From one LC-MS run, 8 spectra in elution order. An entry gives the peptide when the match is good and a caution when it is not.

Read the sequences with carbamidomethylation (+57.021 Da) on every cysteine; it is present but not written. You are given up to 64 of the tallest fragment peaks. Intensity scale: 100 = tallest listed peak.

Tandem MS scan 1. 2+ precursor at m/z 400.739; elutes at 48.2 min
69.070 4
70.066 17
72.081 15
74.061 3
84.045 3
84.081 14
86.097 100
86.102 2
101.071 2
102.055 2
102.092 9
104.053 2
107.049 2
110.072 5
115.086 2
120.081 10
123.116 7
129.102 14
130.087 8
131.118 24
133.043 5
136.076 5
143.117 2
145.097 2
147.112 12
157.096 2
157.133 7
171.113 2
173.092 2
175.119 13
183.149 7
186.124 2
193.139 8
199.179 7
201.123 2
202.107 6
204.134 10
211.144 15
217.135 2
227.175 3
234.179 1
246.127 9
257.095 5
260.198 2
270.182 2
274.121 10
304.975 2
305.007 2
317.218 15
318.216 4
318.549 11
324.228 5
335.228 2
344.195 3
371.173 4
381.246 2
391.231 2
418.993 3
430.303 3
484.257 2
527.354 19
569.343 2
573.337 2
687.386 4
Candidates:
* LCPLGIK - highly likely
Modified residues: only the fixed ones
Molecular formula: C36H65N9O9S
Theoretical neutral mass: 799.4626 Da
Fragment annotation:
Imm-P	70.07
Imm-K-NH3	84.08
Imm-L/I	86.10
y1-H2O+	129.10
y1-NH3+	130.09
Imm-C(cam)	133.04
LG-CO internal	143.12
y1+	147.11
LG internal	171.11
PL-CO internal	183.15
PL internal	211.14
a2+	246.13
y2+	260.20
b2+	274.12
y3+	317.22
y6++	344.20
b3+	371.17
PLGI internal	381.25
y4+	430.30
b4+	484.26
y5+	527.35
y6+	687.39

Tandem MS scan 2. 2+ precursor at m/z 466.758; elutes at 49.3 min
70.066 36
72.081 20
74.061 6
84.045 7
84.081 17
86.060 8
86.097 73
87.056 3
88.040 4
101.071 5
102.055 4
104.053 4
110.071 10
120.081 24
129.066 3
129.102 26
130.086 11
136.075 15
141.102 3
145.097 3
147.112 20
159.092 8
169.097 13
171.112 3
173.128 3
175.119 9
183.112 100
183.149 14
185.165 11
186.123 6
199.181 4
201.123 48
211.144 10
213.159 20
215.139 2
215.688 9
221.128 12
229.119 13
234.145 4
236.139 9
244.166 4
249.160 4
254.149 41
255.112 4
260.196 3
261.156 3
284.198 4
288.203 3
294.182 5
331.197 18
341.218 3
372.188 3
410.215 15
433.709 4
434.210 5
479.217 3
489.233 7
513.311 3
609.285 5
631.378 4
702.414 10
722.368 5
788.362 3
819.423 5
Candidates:
* LPLYDPSK - highly likely
Modified residues: none
Molecular formula: C44H69N9O13
Theoretical neutral mass: 931.5015 Da
Fragment annotation:
Imm-P	70.07
Imm-K-NH3	84.08
Imm-L/I	86.10
Imm-D	88.04
y1-H2O+	129.10
y1-NH3+	130.09
Imm-Y	136.08
y1+	147.11
a2+	183.15
b2+	211.14
y2+	234.15
y3+	331.20
y7++	410.22
PLYD internal	489.23
y5+	609.29
y6+	722.37
y7+	819.42

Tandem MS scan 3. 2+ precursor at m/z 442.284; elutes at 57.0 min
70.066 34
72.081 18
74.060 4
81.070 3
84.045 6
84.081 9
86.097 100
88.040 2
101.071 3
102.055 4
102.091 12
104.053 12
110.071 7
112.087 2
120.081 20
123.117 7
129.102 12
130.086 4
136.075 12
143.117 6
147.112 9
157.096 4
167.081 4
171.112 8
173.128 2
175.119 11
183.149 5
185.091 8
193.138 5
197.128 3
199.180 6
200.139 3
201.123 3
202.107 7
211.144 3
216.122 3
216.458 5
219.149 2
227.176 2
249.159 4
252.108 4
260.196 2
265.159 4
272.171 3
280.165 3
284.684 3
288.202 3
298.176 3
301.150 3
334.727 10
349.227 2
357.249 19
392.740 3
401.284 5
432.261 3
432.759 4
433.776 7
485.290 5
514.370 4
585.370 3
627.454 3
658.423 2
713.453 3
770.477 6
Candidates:
* LGGSVIPLK - more likely than not
Fragment annotation:
Imm-P	70.07
Imm-V	72.08
Imm-K-NH3	84.08
Imm-L/I	86.10
y1-H2O+	129.10
y1-NH3+	130.09
a2+	143.12
y1+	147.11
b2+	171.11
IP-CO internal	183.15
a3+	200.14
IP internal	211.14
y2+	260.20
GGSV internal	301.15
y3+	357.25
y7+	713.45
y8+	770.48

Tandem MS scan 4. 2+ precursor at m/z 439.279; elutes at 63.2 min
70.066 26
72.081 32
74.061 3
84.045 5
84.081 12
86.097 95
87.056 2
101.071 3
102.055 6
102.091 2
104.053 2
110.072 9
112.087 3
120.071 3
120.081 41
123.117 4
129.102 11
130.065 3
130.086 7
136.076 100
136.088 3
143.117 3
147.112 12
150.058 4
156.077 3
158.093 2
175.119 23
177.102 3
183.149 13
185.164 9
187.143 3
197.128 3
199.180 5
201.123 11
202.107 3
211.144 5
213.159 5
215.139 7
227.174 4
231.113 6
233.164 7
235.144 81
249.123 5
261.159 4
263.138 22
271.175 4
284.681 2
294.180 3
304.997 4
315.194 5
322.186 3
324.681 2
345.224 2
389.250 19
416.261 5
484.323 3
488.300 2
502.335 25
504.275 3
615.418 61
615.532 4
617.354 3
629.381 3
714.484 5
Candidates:
* YVLLNKK - more likely than not
Fragment annotation:
Imm-V	72.08
Imm-K-NH3	84.08
Imm-L/I	86.10
Imm-N	87.06
y1-H2O+	129.10
y1-NH3+	130.09
Imm-Y	136.08
y1+	147.11
VL-CO internal	185.16
LL-CO internal	199.18
VL internal	213.16
LL internal	227.17
a2+	235.14
b2+	263.14
y3+	389.25
y4-H2O+	484.32
y4+	502.34
y5+	615.42
y6+	714.48

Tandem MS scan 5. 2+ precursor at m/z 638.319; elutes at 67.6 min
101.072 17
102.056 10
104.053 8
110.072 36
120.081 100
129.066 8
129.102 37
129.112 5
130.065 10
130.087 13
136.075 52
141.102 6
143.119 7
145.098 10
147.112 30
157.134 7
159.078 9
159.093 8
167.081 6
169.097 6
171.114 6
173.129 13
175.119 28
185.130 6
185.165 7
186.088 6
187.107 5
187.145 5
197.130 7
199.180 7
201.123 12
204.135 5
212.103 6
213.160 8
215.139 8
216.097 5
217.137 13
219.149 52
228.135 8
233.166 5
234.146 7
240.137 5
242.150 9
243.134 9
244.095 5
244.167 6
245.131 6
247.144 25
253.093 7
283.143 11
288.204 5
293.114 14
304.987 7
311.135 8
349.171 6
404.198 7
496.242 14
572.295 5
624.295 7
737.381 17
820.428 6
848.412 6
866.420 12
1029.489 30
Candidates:
* VFYELQFSDK - almost certain
Modified residues: none
Molecular formula: C61H86N12O18
Theoretical neutral mass: 1274.6183 Da
Fragment annotation:
Imm-Q	101.07
Imm-E	102.06
Imm-F	120.08
y1-H2O+	129.10
y1-NH3+	130.09
Imm-Y	136.08
y1+	147.11
EL-CO internal	215.14
a2+	219.15
LQ internal	242.15
EL internal	243.13
b2+	247.14
YE internal	293.11
y3+	349.17
y4+	496.24
y5+	624.30
y6+	737.38
y7-H2O+	848.41
y7+	866.42
y8+	1029.49

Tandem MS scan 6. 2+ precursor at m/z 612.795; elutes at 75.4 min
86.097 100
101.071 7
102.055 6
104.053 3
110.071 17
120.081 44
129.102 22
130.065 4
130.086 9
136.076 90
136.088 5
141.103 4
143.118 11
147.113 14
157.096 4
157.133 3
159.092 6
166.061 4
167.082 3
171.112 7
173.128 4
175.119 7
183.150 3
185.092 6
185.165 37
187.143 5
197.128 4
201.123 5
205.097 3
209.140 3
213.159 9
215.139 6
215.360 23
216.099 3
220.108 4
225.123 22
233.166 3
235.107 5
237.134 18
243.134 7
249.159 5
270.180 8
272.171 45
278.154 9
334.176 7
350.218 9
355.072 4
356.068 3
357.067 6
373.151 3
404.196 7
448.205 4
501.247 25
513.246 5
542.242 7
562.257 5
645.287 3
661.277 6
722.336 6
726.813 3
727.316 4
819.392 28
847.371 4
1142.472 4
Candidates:
* [Acetyl]-SLYPSLEDMK - more likely than not
Fragment annotation:
Imm-L/I	86.10
a1+	102.06
Imm-M	104.05
y1-H2O+	129.10
y1-NH3+	130.09
Imm-Y	136.08
y1+	147.11
a2+	215.14
b2-H2O+	225.12
b2+	243.13
y2+	278.15
PSLED internal	542.24
y6+	722.34
y7+	819.39

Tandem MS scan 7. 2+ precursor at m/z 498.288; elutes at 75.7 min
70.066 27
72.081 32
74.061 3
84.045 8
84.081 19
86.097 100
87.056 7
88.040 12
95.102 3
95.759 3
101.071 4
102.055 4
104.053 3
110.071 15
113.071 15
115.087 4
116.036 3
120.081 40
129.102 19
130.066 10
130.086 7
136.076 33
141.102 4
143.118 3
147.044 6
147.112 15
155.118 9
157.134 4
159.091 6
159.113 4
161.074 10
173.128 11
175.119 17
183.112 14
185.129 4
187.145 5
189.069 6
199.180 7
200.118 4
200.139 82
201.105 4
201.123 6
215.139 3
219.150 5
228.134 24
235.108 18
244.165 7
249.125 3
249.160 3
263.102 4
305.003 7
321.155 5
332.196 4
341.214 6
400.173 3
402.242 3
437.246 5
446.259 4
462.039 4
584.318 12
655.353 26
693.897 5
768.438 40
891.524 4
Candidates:
* NILAFVYR - more likely than not
Fragment annotation:
Imm-V	72.08
Imm-L/I	86.10
a1+	87.06
Imm-F	120.08
Imm-Y	136.08
LA-CO internal	157.13
y1+	175.12
LA internal	185.13
a2+	200.14
b2+	228.13
y2-NH3+	321.16
LAF internal	332.20
b3+	341.21
y3+	437.25
y4+	584.32
y5+	655.35
y6+	768.44

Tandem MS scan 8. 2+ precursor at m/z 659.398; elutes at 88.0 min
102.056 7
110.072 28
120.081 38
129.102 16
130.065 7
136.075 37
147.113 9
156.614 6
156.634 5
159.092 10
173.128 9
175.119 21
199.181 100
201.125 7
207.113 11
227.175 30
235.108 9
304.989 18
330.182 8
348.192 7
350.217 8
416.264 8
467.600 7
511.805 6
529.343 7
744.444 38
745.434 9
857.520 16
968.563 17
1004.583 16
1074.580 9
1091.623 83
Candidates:
* IISFLNTIQLR - almost certain
Modified residues: none
Molecular formula: C61H104N16O16
Theoretical neutral mass: 1316.7816 Da
Fragment annotation:
Imm-F	120.08
IS-CO internal	173.13
y1+	175.12
a2+	199.18
IS internal	201.13
SF-CO internal	207.11
b2+	227.18
SF internal	235.11
ISF-H2O internal	330.18
ISF internal	348.19
y3+	416.26
y4+	529.34
y6+	744.44
y7+	857.52
y8+	1004.58
y9-NH3+	1074.58
y9+	1091.62

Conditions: The proteins had been digested by trypsin. The fragmentation method was HCD, and the measurements were made on Q Exactive HF-X.